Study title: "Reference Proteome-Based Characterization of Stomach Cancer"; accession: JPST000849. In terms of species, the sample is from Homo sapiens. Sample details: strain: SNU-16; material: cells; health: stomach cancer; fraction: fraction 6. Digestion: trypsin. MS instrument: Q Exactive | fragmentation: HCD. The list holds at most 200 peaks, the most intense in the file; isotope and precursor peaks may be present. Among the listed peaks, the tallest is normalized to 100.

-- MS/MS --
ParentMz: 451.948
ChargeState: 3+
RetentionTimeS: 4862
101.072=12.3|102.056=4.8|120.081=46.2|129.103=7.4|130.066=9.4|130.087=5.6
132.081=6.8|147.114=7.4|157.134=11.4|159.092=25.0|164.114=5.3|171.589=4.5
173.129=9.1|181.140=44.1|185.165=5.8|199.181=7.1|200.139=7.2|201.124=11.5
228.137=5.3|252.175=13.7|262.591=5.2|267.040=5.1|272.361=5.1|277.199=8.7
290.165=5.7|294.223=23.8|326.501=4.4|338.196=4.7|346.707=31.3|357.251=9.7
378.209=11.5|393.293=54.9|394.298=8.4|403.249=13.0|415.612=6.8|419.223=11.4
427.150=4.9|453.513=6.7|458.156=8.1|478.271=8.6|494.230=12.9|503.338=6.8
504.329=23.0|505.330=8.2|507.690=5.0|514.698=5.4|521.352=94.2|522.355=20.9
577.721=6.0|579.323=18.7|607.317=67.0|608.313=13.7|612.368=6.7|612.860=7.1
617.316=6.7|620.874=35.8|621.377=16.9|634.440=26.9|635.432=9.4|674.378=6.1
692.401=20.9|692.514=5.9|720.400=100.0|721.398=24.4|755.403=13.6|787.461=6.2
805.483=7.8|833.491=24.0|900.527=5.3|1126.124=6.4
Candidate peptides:
1. ISR(+6)DELLQVLR(+6)	0.99
Modified residues: a heavy SILAC label on R3 and a heavy SILAC label on R11
Chemical formula: C46[13C]12H104N18O18
Matched intensity: 65%
Cleavages seen: 9 of 10
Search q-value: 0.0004
What each peak is: y1 181.14 | y2 294.22 | y3 393.29 | y4 521.35 | y5 634.44 | y10 2+ 620.87 | b2 201.12 | b4 478.27 | b5 607.32 | b6 720.40 | b7 833.49 | y1-NH3 164.11 | y2-NH3 277.20 | y4-H2O 503.34 | y4-NH3 504.33 | y10-NH3 2+ 612.37 | a2 173.13 | a5 579.32 | a6 692.40 | int QV-CO 200.14 | int QV 228.14 | int SR(+6)DE 494.23 | imm Q 101.07 | imm E 102.06 | y3 iso1 394.30 | y4-NH3 iso1 505.33 | y4 iso1 522.36 | y10 2+ iso1 621.38 | b6 iso1 721.40